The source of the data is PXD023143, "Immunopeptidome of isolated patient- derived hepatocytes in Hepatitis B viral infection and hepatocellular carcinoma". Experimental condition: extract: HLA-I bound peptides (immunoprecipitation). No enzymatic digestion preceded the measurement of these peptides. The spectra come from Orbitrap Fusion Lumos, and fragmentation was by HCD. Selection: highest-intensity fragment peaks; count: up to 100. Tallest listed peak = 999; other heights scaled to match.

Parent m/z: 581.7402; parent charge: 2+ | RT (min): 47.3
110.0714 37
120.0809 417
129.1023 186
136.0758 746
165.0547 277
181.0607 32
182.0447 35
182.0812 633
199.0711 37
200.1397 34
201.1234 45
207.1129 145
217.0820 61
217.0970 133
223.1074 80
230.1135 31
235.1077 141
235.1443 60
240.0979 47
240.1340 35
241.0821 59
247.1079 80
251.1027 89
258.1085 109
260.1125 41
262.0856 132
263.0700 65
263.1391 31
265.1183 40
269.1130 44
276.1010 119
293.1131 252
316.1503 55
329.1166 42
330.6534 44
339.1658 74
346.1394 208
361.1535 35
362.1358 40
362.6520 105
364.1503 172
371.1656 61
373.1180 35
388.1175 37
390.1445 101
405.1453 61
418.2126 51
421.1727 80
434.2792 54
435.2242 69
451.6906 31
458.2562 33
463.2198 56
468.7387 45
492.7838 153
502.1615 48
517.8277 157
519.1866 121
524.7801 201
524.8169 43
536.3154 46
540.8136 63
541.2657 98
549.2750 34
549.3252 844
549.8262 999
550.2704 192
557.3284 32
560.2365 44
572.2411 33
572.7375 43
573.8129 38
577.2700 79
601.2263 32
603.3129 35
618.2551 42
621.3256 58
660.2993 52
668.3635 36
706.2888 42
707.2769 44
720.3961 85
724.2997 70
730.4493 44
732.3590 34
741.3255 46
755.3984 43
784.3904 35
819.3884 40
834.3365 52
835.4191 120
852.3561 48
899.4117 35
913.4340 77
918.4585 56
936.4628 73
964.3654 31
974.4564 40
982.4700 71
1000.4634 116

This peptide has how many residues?
9 residues in total.

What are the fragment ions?
120.0809 = imm. F, 136.0758 = imm. Y, 182.0812 = y_1, 207.1129 = a_2, 217.0970 = b_2-H2O, 235.1077 = b_2, 293.1131 = y_2-H2O, 316.1503 = internal SEV, 346.1394 = b_3-H2O, 361.1535 = internal VNM[Oxidation], 364.1503 = b_3, 390.1445 = internal NM[Oxidation]Q, 405.1453 = internal M[Oxidation]QE, 421.1727 = y_3-H2O, 435.2242 = a_4, 463.2198 = b_4, 519.1866 = internal NM[Oxidation]QE, 560.2365 = b_5-NH3, 572.7375 = precursor-H2O 2+, 660.2993 = b_6-CH4SO, 706.2888 = b_6-H2O, 707.2769 = b_6-NH3, 724.2997 = b_6, 852.3561 = b_7, 964.3654 = b_8-NH3

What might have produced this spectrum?
  FSEVNM[Oxidation]QEY (near certain, 99%)